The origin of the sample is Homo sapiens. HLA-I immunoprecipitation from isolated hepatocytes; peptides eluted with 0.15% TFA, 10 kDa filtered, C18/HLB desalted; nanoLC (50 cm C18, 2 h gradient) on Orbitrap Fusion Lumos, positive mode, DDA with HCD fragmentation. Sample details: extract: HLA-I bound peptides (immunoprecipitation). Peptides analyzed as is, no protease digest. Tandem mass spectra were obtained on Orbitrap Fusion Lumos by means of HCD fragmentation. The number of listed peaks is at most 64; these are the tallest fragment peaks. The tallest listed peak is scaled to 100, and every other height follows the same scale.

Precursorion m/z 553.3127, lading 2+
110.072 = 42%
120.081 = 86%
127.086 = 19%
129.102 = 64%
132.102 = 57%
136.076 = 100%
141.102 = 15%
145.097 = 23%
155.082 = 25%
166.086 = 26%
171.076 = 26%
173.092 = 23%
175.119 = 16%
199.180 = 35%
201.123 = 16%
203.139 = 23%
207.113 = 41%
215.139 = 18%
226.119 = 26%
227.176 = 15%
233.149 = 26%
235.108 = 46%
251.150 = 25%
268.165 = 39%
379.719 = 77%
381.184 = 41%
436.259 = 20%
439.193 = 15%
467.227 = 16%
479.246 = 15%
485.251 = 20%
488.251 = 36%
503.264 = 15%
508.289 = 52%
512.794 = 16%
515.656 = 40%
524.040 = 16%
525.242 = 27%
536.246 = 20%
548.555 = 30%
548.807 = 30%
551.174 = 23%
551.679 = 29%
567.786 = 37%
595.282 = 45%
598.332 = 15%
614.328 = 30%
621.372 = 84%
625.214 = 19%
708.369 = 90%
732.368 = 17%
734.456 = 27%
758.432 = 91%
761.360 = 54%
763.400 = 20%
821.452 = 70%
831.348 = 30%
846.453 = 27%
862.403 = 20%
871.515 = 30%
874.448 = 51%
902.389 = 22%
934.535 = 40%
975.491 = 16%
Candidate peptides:
* AYIHIVFSR, firm, 99%
Modifications: none
Molecular formula: C53H80N14O12
Calculated monoisotopic mass: 1104.6080 Da
Mass error: +2.6 ppm
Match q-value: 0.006
Precursor neutral mass: 1104.611 Da
Order taken from the database: A1-Y2, V6-S8
Peak identities:
m/z 136.076: Y immonium
m/z 758.432: y6
m/z 120.081: F immonium
m/z 621.372: y5
m/z 379.719: y6^2+
m/z 508.289: y4
m/z 235.108: b2
m/z 110.072: H immonium
m/z 207.113: a2
m/z 871.515: y7
m/z 436.259: y7^2+
m/z 485.251: b4
m/z 175.119: y1
m/z 598.332: b5